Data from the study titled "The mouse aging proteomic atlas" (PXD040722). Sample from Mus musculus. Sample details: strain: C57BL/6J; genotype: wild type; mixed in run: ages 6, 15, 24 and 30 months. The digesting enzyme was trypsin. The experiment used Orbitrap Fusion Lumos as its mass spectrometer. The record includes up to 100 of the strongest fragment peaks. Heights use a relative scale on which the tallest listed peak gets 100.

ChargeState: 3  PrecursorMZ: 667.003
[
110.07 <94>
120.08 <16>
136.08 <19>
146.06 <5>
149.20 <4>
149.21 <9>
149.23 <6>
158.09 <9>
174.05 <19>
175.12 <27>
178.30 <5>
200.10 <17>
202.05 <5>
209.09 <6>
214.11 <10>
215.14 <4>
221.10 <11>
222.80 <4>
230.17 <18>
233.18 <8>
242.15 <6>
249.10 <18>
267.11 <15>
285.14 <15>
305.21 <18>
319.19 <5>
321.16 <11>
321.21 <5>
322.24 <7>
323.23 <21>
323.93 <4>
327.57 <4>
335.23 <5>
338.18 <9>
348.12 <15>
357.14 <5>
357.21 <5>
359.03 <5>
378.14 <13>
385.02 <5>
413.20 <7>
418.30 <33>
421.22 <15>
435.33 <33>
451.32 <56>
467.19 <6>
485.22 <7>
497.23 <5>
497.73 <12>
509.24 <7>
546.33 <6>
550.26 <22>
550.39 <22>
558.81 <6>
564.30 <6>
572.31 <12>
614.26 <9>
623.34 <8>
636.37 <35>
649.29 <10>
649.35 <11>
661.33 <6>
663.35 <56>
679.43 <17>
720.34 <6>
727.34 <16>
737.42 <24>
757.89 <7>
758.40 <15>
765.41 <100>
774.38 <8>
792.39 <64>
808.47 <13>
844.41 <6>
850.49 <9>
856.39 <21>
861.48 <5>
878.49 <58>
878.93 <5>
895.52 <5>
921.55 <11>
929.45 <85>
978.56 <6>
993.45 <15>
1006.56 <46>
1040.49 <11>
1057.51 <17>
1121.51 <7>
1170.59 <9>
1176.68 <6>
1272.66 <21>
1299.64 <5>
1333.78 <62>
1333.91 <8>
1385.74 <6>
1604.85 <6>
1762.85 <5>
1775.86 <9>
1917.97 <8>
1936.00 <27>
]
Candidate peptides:
  [+304.2071]-LW[+31.9898]ELQHEIEM[+15.9949]YR - 90%
Modifications: a TMTpro tag on the N-terminus, dioxidation on W2 and oxidation on M10
Calculated mass: 1997.9842 Da
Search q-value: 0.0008
Observed mass: 1997.987 Da
Peak labels:
- 110.07: H immonium
- 136.08: Y immonium
- 158.09: y1-NH3
- 175.12: y1
- 305.21: cleaved tag
- 321.16: y2-NH3
- 338.18: y2
- 418.30: b1
- 421.22: y3-CH4SO
- 485.22: y3
- 497.23: y7++
- 509.24: int. HEIE
- 550.26: y4-CH4SO
- 572.31: b6++
- 614.26: y4
- 636.37: b2
- 661.33: precursor-NH3+++
- 663.35: y5-CH4SO
- 727.34: y5
- 737.42: a3
- 757.89: b9++
- 765.41: b3
- 792.39: y6-CH4SO
- 856.39: y6
- 878.49: b4
- 929.45: y7-CH4SO
- 978.56: a5
- 993.45: y7
- 1006.56: b5
- 1057.51: y8-CH4SO
- 1121.51: y8
- 1170.59: y9-CH4SO
- 1272.66: b7
- 1299.64: y10-CH4SO
- 1385.74: b8